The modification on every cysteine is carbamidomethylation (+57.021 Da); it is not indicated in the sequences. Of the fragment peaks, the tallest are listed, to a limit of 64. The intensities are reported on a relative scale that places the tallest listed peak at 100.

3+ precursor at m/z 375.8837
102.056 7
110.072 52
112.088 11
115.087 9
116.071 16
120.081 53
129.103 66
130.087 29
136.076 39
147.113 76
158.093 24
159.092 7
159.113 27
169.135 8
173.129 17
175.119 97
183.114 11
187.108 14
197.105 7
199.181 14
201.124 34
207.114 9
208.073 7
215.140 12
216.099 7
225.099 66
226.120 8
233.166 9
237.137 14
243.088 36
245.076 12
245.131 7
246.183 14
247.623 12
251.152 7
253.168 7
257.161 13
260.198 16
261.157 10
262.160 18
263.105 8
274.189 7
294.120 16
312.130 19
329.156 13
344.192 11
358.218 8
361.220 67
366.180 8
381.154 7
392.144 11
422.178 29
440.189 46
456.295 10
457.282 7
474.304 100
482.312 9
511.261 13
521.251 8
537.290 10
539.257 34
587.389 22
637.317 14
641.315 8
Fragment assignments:
y1: 175.12
y2: 274.19
y3: 361.22
y4: 474.30
y5: 587.39
b2: 225.10
b3: 312.13
b4: 440.19
b5: 539.26
y1-NH3: 158.09
y2-NH3: 257.16
y3-NH3: 344.19
y4-H2O: 456.30
y4-NH3: 457.28
b3-H2O: 294.12
b4-H2O: 422.18
b5-H2O: 521.25
a2: 197.11
a5: 511.26
int(SV-CO): 159.11
int(IS-CO): 173.13
int(IS-H2O): 183.11
int(SV): 187.11
int(IS): 201.12
int(SQ): 216.10
imm(H): 110.07
imm(R-NH3): 112.09
Candidate: SHSQVLISVR [firm]
Precursor error: -0.8 ppm | Intensity explained: 56% | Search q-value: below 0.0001 | Protein's organism: Neurospora crassa | Neutral mass: 1124.629 Da

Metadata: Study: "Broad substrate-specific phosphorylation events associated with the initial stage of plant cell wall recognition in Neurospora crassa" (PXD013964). Species of origin: Neurospora crassa. Conditions of this sample: strain: FGSC 2489; genotype: wild type; medium: Vogel's salts, pre-grown on 2% sucrose; treatment: D-galacturonic acid + L-rhamnose; dose: 1 mM each; time: 2 minute. The proteins underwent trypsin digestion. Spectra were acquired on Q Exactive.